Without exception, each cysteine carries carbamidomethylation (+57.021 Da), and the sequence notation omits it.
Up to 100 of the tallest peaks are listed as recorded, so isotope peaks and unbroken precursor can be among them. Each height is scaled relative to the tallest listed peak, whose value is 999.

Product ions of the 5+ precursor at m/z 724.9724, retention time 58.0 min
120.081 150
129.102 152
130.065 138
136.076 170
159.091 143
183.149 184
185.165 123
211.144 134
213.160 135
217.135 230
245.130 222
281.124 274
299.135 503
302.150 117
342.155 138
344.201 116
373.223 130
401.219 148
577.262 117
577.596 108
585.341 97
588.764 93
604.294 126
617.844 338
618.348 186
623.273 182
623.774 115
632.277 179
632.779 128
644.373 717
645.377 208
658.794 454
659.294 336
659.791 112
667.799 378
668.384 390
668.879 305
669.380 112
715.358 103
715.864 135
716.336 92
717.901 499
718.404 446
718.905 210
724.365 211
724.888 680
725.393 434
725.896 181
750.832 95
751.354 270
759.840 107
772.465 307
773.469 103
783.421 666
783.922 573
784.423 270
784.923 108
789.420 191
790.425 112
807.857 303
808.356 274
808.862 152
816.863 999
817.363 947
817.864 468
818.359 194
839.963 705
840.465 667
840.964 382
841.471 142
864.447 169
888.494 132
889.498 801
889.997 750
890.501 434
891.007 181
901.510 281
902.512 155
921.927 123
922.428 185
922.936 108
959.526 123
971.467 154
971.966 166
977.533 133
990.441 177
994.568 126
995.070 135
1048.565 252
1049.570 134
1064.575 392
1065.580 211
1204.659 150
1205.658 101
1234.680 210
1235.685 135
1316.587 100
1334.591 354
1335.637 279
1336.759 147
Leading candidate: GFHPHSPTEWSAPSNPLVIMVTGLYEKPSLTAR selected as M+1 (fairly confident)
Formula: C165H251N43O47S
Share of listed intensity explained: 78%
Bond coverage: 17 of 32
Protein match: Killer cell immunoglobulin-like receptor 2DL4 (KIR2DL4, Q99706)
Location: 99-131
Neutral mass: 3619.826 Da (M+1 peak)
Residues the ladder does not order: G1-H3, P4-E9, P13-S14, V21-T22, G23-L24, P28-R33
Fragment annotation: Imm-F = 120.081; Imm-Y = 136.076; Imm-W = 159.091; int PL-CO = 183.149; int LV-CO = 185.165; int PL = 211.144; int LV = 213.160; int IM-CO = 217.135; int IM = 245.130; int PSN-H2O = 281.124; int PSN = 299.135; b(3) = 342.155; int VIM = 344.201; b(16)³⁺ = 577.262; b(16)³⁺+i = 577.596; b(10)²⁺ = 588.764; y(11)²⁺ = 617.844; y(11)²⁺+i = 618.348; b(11)-H2O²⁺ = 623.273; b(11)-H2O²⁺+i = 623.774; b(11)²⁺ = 632.277; b(11)²⁺+i = 632.779; y(6) = 644.373; y(6)+i = 645.377; b(12)-H2O²⁺ = 658.794; b(12)-H2O²⁺+i = 659.294; b(12)-H2O²⁺+2i = 659.791; b(12)²⁺ = 667.799; y(13)²⁺ = 717.901; y(13)²⁺+i = 718.404; y(13)²⁺+2i = 718.905; b(14)-H2O²⁺ = 750.832; b(14)²⁺ = 759.840; y(7) = 772.465; y(7)+i = 773.469; y(14)²⁺ = 783.421; y(14)²⁺+i = 783.922; y(14)²⁺+2i = 784.423; y(14)²⁺+3i = 784.923; b(15)-H2O²⁺ = 807.857; b(15)-H2O²⁺+i = 808.356; b(15)-H2O²⁺+2i = 808.862; b(15)²⁺ = 816.863; b(15)²⁺+i = 817.363; b(15)²⁺+2i = 817.864; b(15)²⁺+3i = 818.359; y(15)²⁺ = 839.963; y(15)²⁺+i = 840.465; y(15)²⁺+2i = 840.964; y(15)²⁺+3i = 841.471; y(16)²⁺ = 889.498; y(16)²⁺+i = 889.997; y(16)²⁺+2i = 890.501; y(16)²⁺+3i = 891.007; y(8) = 901.510; y(8)+i = 902.512; b(17)²⁺ = 921.927; b(17)²⁺+i = 922.428; b(17)²⁺+2i = 922.936; b(18)²⁺ = 971.467; b(18)²⁺+i = 971.966; b(9) = 990.441; y(18)²⁺ = 994.568; y(18)²⁺+i = 995.070; y(9) = 1064.575; y(9)+i = 1065.580; y(11) = 1234.680; y(11)+i = 1235.685; b(12)-H2O = 1316.587; b(12) = 1334.591

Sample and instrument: The sample under study is from Homo sapiens. Digestion enzyme: trypsin. The data were collected using HCD fragmentation.